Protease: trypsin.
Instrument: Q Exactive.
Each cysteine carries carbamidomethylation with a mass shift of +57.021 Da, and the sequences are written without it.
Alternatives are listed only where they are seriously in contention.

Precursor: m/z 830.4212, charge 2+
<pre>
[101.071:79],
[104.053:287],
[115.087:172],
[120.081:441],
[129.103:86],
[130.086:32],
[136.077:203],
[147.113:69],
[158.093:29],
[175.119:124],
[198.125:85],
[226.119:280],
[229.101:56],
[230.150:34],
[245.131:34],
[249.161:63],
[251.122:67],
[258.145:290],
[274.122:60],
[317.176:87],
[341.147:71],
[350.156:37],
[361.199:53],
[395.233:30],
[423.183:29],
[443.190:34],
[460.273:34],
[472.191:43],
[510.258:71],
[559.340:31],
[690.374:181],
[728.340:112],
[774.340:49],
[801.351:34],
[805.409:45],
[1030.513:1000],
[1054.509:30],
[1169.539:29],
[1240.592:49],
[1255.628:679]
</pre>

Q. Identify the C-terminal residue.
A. It is arginine (R).

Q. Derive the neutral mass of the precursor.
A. The expression (m/z − 1.00728) × 2 evaluates to 1658.828 Da.

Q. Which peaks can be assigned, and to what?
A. y1 at 175.119, y2 at 361.199, y3 at 460.273, y4 at 559.340, y5 at 690.374, y6 at 805.409, y8 at 1030.513, y10 at 1255.628, b3 at 258.145, y1-17 at 158.093, a3 at 230.150, internal PQ-28 at 198.125, internal PQ at 226.119, internal FP at 245.131, internal PQD at 341.147, internal PQDM at 472.191, imm(Q) at 101.071, imm(M) at 104.053, imm(F) at 120.081

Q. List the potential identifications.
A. SGIFPQPQDMVVWR (confidence 99%)